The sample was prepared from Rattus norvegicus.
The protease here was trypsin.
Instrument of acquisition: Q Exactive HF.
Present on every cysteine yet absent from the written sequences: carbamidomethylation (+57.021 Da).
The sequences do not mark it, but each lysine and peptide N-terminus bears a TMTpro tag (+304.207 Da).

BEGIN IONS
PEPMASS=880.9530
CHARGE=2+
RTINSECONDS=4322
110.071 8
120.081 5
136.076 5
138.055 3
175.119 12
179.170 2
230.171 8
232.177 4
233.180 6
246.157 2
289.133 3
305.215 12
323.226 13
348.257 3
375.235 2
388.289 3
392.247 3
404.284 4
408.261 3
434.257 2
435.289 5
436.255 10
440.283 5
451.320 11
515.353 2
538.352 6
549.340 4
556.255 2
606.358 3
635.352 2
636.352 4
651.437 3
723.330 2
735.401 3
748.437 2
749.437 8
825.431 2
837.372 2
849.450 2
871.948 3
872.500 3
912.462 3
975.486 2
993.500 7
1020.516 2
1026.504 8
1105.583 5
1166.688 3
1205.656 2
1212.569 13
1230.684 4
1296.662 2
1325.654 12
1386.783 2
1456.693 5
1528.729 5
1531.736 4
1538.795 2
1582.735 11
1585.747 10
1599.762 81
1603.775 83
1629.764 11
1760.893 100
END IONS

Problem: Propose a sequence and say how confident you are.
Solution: MIGENSGLVSYMR (99%)

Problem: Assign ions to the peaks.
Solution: 1760.89 is precursor, 1212.57 is y11, 305.22 is intact tag, 1325.65 is y12, 175.12 is y1, 436.26 is b1, 1026.50 is y9, 993.50 is b7, 136.08 is imm. Y, 549.34 is b2, 408.26 is a1, 912.46 is y8, 735.40 is b4, 871.95 is precursor-H2O 2+, 289.13 is y2-NH3, 606.36 is b3, 975.49 is b7-H2O, 556.26 is y4, 1205.66 is b9, 825.43 is y7, 849.45 is b5